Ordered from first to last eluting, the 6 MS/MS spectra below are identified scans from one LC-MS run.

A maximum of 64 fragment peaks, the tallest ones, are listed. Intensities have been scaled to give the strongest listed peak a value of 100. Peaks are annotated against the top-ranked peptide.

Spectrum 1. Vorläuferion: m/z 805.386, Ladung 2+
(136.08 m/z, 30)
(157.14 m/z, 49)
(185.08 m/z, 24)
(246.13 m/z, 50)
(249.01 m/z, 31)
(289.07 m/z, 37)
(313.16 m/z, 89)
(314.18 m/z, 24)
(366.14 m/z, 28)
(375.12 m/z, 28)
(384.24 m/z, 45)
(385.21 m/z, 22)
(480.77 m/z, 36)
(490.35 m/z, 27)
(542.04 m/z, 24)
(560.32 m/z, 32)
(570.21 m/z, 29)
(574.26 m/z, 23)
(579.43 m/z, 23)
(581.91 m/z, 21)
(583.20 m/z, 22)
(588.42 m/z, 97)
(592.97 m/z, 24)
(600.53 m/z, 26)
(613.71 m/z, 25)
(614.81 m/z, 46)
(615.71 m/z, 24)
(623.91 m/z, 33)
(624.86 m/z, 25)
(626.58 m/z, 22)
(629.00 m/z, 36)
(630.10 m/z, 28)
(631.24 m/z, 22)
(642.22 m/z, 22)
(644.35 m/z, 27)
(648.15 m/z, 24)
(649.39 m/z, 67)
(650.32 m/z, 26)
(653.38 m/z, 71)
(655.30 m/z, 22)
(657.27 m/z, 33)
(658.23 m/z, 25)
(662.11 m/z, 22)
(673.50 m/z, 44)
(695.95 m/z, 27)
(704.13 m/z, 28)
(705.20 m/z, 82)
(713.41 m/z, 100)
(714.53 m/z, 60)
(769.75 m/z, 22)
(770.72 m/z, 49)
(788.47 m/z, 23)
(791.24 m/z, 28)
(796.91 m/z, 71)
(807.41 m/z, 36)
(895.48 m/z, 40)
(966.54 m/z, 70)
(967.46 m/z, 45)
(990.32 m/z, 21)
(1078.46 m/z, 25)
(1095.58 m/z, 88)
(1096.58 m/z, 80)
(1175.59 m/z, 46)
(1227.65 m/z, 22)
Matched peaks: [(246.13, "y_2 +AR"), (375.12, "y_3 +E"), (490.35, "y_4 +D"), (653.38, "y_5 +Y"), (895.48, "y_7 +NK"), (966.54, "y_8 +A"), (1095.58, "y_9 +E"), (649.39, "y_11++ +AM"), (713.41, "y_12++ +Q"), (185.08, "b_2 +AL"), (313.16, "b_3 +Q"), (384.24, "b_4 +A"), (644.35, "b_6 +ME"), (1078.46, "y_9-NH3"), (157.14, "a_2"), (136.08, "immonium Y"), (967.46, "y_8 13C")]
Sequence: ALQAMEANKYDEAR 99%
PTMs: none | Monoisotopic mass: 1608.7566 Da | Stretches of unproven order: A1-L2, N8-K9, A13-R14

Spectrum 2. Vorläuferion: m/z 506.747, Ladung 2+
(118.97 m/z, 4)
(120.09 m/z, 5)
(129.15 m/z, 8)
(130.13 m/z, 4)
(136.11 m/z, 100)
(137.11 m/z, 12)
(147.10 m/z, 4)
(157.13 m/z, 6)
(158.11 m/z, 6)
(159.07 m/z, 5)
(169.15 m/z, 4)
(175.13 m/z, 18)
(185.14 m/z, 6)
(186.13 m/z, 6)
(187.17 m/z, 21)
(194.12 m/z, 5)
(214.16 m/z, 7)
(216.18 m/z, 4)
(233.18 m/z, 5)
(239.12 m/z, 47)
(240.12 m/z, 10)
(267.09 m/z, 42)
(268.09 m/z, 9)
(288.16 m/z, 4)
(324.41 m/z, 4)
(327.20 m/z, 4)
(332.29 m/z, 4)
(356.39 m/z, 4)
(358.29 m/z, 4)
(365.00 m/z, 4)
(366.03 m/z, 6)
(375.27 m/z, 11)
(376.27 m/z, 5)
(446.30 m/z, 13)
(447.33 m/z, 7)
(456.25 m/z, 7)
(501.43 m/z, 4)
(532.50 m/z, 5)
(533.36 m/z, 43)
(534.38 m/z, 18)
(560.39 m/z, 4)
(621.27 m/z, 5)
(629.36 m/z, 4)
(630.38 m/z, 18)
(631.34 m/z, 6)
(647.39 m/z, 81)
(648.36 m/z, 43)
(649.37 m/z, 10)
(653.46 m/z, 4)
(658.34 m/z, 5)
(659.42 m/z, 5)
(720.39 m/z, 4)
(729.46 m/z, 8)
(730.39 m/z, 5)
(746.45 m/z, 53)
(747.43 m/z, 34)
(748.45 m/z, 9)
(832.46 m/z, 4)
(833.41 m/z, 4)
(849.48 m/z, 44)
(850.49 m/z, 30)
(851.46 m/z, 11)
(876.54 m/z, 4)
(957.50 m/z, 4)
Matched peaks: [(175.13, "y_1 +R"), (288.16, "y_2 +L"), (375.27, "y_3 +S"), (446.30, "y_4 +A"), (533.36, "y_5 +S"), (647.39, "y_6 +N"), (746.45, "y_7 +V"), (849.48, "y_8 +C"), (267.09, "b_2 +YC"), (157.13, "y_1-H2O"), (358.29, "y_3-NH3"), (629.36, "y_6-H2O"), (630.38, "y_6-NH3"), (729.46, "y_7-NH3"), (832.46, "y_8-NH3"), (621.27, "b_6-NH3"), (239.12, "a_2"), (534.38, "y_5 13C"), (631.34, "y_6-NH3 13C"), (648.36, "y_6 13C"), (850.49, "y_8 13C")]
Sequence: YCVNSASLR 90%

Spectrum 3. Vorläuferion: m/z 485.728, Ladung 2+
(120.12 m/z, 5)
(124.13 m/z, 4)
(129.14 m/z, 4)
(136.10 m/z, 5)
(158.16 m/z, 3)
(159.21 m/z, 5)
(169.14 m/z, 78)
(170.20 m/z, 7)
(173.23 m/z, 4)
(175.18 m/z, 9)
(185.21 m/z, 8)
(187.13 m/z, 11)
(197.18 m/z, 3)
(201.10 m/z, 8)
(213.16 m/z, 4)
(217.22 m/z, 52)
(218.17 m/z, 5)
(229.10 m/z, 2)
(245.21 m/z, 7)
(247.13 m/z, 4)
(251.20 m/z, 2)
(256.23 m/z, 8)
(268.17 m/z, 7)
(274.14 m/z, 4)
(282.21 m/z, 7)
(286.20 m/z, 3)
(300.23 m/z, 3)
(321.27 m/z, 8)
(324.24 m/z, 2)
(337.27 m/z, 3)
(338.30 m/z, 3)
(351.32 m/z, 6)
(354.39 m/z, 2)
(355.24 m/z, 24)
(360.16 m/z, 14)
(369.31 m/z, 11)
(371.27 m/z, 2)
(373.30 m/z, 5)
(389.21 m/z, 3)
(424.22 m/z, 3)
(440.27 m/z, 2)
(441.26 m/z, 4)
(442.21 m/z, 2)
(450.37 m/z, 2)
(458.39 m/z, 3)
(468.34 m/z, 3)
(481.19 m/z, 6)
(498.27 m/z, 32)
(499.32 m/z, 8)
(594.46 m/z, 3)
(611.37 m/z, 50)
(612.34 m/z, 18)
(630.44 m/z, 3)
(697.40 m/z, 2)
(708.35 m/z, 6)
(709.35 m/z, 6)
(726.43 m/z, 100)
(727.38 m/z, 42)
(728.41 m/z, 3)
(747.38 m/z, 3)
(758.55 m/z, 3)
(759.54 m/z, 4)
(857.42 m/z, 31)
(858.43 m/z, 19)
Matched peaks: [(175.18, "y_1 +R"), (338.30, "y_2 +Y"), (441.26, "y_3 +C"), (498.27, "y_4 +G"), (611.37, "y_5 +L"), (726.43, "y_6 +D"), (857.42, "y_7 +M"), (245.21, "b_2 +LM"), (360.16, "b_3 +D"), (158.16, "y_1-NH3"), (321.27, "y_2-NH3"), (424.22, "y_3-NH3"), (481.19, "y_4-NH3"), (708.35, "y_6-H2O"), (709.35, "y_6-NH3"), (217.22, "a_2"), (136.10, "immonium Y"), (499.32, "y_4 13C"), (612.34, "y_5 13C"), (727.38, "y_6 13C"), (858.43, "y_7 13C")]
Sequence: LMDLGCYR 90%

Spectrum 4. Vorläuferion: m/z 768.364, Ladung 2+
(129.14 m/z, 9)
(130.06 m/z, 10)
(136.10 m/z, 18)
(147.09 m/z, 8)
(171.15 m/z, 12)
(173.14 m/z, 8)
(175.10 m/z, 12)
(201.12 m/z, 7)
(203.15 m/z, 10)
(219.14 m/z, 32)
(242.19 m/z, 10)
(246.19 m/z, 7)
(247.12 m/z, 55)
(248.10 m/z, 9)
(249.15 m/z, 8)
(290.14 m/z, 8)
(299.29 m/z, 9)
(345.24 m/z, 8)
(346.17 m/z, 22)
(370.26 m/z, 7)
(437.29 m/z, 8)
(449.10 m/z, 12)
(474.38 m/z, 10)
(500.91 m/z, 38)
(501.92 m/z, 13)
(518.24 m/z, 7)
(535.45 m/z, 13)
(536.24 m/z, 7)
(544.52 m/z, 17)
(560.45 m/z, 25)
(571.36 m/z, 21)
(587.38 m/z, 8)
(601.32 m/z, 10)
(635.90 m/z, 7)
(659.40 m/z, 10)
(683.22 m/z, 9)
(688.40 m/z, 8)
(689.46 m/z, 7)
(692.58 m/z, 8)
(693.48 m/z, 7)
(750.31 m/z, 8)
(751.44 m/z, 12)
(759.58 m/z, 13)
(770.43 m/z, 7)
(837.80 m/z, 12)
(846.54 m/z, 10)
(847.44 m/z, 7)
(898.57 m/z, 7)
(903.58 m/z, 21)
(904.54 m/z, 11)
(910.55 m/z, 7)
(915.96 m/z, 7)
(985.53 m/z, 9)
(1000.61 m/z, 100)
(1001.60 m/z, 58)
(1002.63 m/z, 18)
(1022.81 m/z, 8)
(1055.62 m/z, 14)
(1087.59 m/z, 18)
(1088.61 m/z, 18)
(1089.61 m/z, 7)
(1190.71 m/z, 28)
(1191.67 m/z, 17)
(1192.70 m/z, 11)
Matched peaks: [(175.10, "y_1 +R"), (345.24, "y_3 +AV"), (474.38, "y_4 +E"), (587.38, "y_5 +I"), (688.40, "y_6 +T"), (846.54, "y_8 +GT"), (903.58, "y_9 +G"), (1000.61, "y_10 +P"), (500.91, "y_10++"), (1087.59, "y_11 +S"), (544.52, "y_11++"), (1190.71, "y_12 +C"), (247.12, "b_2 +DM"), (346.17, "b_3 +V"), (449.10, "b_4 +C"), (536.24, "b_5 +S"), (535.45, "y_11-H2O++"), (518.24, "b_5-H2O"), (219.14, "a_2"), (759.58, "p-H2O++"), (904.54, "y_9 13C"), (1001.60, "y_10 13C"), (1191.67, "y_12 13C")]
Sequence: DMVCSPGGTTIEAVR 90%

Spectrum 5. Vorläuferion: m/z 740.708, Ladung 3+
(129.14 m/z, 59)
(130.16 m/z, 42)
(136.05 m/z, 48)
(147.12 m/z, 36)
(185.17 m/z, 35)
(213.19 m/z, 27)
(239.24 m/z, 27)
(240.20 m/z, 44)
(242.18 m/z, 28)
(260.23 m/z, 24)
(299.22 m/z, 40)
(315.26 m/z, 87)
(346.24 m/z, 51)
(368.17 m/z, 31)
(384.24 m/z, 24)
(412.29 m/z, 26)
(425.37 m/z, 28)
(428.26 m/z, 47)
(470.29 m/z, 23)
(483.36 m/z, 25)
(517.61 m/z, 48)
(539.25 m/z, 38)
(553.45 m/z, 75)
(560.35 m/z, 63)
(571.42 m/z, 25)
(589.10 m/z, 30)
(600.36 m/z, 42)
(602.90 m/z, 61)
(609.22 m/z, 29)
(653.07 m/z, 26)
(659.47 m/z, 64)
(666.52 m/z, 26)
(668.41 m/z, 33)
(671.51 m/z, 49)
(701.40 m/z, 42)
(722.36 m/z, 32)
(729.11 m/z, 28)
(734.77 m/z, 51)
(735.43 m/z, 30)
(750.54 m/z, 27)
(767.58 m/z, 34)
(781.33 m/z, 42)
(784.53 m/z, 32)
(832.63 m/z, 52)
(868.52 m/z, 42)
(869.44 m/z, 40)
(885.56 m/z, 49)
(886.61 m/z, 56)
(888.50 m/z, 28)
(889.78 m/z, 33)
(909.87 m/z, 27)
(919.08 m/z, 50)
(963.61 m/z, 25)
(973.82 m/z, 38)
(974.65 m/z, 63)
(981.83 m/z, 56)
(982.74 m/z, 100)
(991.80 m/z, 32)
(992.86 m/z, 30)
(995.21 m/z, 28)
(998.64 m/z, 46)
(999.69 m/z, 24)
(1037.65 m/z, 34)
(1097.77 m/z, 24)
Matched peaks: [(147.12, "y_1 +K"), (315.26, "y_3 +PA"), (428.26, "y_4 +L"), (600.36, "y_6 +GD"), (671.51, "y_7 +A"), (784.53, "y_8 +L"), (885.56, "y_9 +T"), (998.64, "y_10 +I"), (1097.77, "y_11 +V"), (781.33, "y_16++"), (832.63, "y_17++ +C"), (982.74, "y_20++ +QGD"), (668.41, "b_13++"), (1037.65, "b_21++"), (239.24, "b_2-H2O"), (539.25, "b_5-H2O"), (734.77, "p-H2O+++"), (999.69, "y_10 13C")]
Sequence: QQQGDCPTGHAVITLAGDLPAK 90%

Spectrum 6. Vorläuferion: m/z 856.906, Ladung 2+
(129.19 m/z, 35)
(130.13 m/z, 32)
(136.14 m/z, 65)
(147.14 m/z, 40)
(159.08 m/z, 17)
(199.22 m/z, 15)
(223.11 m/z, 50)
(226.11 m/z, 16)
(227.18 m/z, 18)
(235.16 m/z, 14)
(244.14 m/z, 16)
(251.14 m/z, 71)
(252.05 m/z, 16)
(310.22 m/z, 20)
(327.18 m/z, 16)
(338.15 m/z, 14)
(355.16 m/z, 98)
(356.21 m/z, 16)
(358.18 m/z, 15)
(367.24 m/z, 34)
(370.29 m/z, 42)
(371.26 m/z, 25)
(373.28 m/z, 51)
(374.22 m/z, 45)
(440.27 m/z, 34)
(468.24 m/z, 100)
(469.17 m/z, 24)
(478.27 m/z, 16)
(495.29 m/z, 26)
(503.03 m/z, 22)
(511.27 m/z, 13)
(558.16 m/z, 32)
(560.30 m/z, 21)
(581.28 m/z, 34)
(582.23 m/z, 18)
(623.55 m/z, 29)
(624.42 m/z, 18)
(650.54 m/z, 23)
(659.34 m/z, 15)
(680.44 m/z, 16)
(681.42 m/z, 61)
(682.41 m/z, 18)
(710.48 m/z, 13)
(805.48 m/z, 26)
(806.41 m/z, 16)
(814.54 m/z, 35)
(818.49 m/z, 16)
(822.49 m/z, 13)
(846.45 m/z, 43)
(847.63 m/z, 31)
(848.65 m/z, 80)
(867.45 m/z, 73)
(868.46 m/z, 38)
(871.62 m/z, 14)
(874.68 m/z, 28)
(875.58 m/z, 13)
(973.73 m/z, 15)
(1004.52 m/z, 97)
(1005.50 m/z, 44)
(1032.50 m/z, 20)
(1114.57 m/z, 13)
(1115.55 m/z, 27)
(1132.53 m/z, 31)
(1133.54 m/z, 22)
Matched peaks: [(147.14, "y_1 +K"), (310.22, "y_2 +Y"), (367.24, "y_3 +G"), (495.29, "y_4 +Q"), (681.42, "y_6 +GE"), (867.45, "y_7 +W"), (1004.52, "y_8 +H"), (503.03, "y_8++"), (1132.53, "y_9 +Q"), (623.55, "y_10++ +L"), (226.11, "b_2 +(pyro)-QN"), (355.16, "b_3 +E"), (468.24, "b_4 +L"), (581.28, "b_5 +L"), (846.45, "b_7 +QH"), (1032.50, "b_8 +W"), (129.19, "y_1-H2O"), (478.27, "y_4-NH3"), (1114.57, "y_9-H2O"), (1115.55, "y_9-NH3"), (338.15, "b_3-NH3"), (327.18, "a_3"), (440.27, "a_4"), (818.49, "a_7"), (136.14, "immonium Y"), (159.08, "immonium W"), (356.21, "b_3 13C"), (469.17, "b_4 13C"), (582.23, "b_5 13C"), (682.41, "y_6 13C"), (868.46, "y_7 13C"), (1005.50, "y_8 13C"), (1133.54, "y_9 13C")]
Sequence: (pyro)-QNELLQHWGEQGYK 99%
PTMs: cyclisation to pyroglutamate on the N-terminus | Monoisotopic mass: 1711.7954 Da | Stretches of unproven order: Q1-N2, G9-E10

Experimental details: Proteolysis: trypsin. Fragmentation: HCD; instrument: Orbitrap Fusion. Low-resolution MS/MS; allow 0.5 m/z on fragment masses.